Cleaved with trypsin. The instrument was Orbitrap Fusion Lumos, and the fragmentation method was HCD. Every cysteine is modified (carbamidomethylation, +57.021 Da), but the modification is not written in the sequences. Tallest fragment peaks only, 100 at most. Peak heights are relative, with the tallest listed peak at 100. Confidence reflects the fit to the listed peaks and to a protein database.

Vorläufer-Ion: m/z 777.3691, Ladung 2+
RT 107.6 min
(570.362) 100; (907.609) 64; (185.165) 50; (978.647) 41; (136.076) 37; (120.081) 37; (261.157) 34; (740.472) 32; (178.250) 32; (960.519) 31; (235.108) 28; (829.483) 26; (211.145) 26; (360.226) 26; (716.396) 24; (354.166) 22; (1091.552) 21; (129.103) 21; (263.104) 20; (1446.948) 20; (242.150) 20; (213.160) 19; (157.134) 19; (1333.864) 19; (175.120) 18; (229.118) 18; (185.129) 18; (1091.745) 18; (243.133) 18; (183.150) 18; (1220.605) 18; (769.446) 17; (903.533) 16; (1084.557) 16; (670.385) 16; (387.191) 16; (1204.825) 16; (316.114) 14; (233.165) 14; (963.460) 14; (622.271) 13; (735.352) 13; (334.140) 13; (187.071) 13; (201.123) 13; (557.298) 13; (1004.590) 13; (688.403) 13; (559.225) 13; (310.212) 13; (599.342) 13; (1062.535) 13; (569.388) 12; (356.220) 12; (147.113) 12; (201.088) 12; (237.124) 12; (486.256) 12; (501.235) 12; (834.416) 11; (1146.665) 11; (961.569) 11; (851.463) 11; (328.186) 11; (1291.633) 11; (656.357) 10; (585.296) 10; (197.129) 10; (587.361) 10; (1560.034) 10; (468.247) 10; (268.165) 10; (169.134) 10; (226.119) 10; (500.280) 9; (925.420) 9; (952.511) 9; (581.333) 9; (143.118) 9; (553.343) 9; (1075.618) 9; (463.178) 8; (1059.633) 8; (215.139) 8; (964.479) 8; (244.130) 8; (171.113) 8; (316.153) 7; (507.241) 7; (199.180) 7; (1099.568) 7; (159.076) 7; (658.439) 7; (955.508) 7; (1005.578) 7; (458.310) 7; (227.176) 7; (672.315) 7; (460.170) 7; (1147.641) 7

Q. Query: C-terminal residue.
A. R (arginine).

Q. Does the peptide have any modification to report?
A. No, nothing to report.

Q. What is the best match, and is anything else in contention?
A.
#1 DFAEMMIEEAVLR - 99%

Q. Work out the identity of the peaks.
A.
- 175.120: y1
- 458.310: y4
- 587.361: y5
- 716.396: y6
- 829.483: y7
- 960.519: y8
- 1091.552: y9
- 1220.605: y10
- 1291.633: y11
- 263.104: b2
- 334.140: b3
- 463.178: b4
- 235.108: a2
- 120.081: immonium F
Probable co-eluting peptide: LASDLVAVGEEVAATYGIPIVNK, charge 3, m/z 777.09; its peaks: y1 147.113, b2 185.129, y2 261.157, y3 360.226, b4 387.191, y5 570.362, b6 599.342, y7 740.472, b8 769.446, y8 903.533, b10 955.508, y10 1075.618, b11 1084.557